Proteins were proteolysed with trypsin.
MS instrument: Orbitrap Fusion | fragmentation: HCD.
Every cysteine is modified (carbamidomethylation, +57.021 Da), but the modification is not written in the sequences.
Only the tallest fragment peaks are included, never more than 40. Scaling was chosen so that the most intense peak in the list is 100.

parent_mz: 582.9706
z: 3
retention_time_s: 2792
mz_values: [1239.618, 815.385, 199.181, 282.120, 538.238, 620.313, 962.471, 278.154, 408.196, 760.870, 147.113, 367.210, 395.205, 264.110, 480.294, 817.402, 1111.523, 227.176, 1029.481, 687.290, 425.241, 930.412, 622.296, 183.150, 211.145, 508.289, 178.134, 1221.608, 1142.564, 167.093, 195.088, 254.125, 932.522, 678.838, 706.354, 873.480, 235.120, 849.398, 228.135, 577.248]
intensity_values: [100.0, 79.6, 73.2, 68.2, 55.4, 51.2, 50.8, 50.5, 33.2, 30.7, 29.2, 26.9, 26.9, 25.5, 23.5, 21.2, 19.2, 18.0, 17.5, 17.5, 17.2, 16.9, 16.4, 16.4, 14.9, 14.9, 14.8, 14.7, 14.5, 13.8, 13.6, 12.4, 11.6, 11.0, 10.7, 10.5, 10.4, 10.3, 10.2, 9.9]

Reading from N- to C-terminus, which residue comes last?
Lysine, written K.

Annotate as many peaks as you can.
y10 (1239.618) | y6 (815.385) | a2 (199.181) | int(SGH) (282.120) | int(DHRE) (538.238) | y10^2 (620.313) | y2 (278.154) | y6^2 (408.196) | y13^2 (760.870) | y1 (147.113) | int(LSGH) (395.205) | int(SGH-H2O) (264.110) | a5 (480.294) | b2 (227.176) | y8 (1029.481) | int(PLVD) (425.241) | y7 (930.412) | int(PL-CO) (183.150) | int(PL) (211.145) | b5 (508.289) | y10-H2O (1221.608) | y9 (1142.564) | int(GH-CO) (167.093) | int(GH) (195.088) | b9 (932.522) | int(HP) (235.120)

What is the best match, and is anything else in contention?
ILSGHPLVDHREDMK
Estimated probability: 0.99

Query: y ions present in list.
y1, y2, y6, y7, y8, y9, y10 and y13.

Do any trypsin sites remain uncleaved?
The chain stayed uncut after R11, which makes 1.

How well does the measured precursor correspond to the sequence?
That is an error of +1.0 ppm, since the calculated m/z is 582.9700.